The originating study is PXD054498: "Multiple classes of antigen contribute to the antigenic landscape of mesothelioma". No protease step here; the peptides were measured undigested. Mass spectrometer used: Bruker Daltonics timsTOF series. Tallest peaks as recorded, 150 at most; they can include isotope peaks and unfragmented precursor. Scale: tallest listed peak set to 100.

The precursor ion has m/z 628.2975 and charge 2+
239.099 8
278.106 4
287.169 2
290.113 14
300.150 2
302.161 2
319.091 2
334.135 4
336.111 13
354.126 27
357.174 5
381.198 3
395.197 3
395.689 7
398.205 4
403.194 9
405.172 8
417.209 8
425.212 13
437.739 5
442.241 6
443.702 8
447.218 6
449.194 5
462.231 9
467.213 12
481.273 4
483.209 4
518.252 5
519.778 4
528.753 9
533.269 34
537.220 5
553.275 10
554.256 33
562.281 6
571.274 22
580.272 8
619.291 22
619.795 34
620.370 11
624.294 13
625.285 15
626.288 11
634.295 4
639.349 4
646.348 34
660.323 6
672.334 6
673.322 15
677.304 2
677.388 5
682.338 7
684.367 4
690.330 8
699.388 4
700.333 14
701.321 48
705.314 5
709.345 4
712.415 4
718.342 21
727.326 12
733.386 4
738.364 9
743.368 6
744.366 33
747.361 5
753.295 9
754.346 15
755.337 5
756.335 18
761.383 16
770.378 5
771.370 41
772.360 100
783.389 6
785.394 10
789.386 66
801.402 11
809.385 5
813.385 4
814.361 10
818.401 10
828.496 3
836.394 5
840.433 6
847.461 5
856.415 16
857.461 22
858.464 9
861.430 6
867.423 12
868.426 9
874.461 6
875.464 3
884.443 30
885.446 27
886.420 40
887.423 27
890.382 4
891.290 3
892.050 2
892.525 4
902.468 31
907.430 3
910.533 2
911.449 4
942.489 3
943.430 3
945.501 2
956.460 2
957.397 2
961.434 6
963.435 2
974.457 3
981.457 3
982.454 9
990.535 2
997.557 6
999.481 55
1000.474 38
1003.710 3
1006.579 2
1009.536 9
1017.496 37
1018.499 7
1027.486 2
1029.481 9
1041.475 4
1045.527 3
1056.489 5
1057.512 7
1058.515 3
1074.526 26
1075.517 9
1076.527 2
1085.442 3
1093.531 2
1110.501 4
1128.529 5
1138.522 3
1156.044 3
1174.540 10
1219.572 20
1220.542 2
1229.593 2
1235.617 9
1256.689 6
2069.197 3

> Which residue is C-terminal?
Tyrosine (Y).

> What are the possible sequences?
QQKGEFAIDGY
Probability correct: 0.99
Next best: nothing close

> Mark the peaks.
| m/z | ion |
|---|---|
| 239.10 | y2 |
| 354.13 | y3 |
| 467.21 | y4 |
| 814.36 | y7 |
| 999.48 | y9 |
| 442.24 | b4 |
| 571.27 | b5 |
| 718.34 | b6 |
| 789.39 | b7 |
| 395.20 | b7 2+ |
| 902.47 | b8 |
| 1017.50 | b9 |
| 1074.53 | b10 |
| 336.11 | y3-H2O |
| 449.19 | y4-H2O |
| 981.46 | y9-H2O |
| 982.45 | y9-NH3 |
| 1110.50 | y10-NH3 |
| 425.21 | b4-NH3 |
| 553.28 | b5-H2O |
| 554.26 | b5-NH3 |
| 700.33 | b6-H2O |
| 701.32 | b6-NH3 |
| 771.37 | b7-H2O |
| 772.36 | b7-NH3 |
| 884.44 | b8-H2O |
| 1056.49 | b10-H2O |
| 1057.51 | b10-NH3 |
| 528.75 | b10-H2O 2+ |
| 761.38 | a7 |
| 619.29 | p-H2O 2+ |
| 619.80 | p-NH3 2+ |
| 300.15 | internal AID |
| 334.14 | internal GEF |
| 357.17 | internal AIDG |
| 405.17 | internal GEFA |
| 447.22 | internal FAID |
| 462.23 | internal KGEF |
| 885.45 | b8-H2O isotope |
| 1000.47 | y9 isotope |
| 1018.50 | b9 isotope |
| 1058.52 | b10-NH3 isotope |
| 1075.52 | b10 isotope |
| 1076.53 | b10 2nd isotope |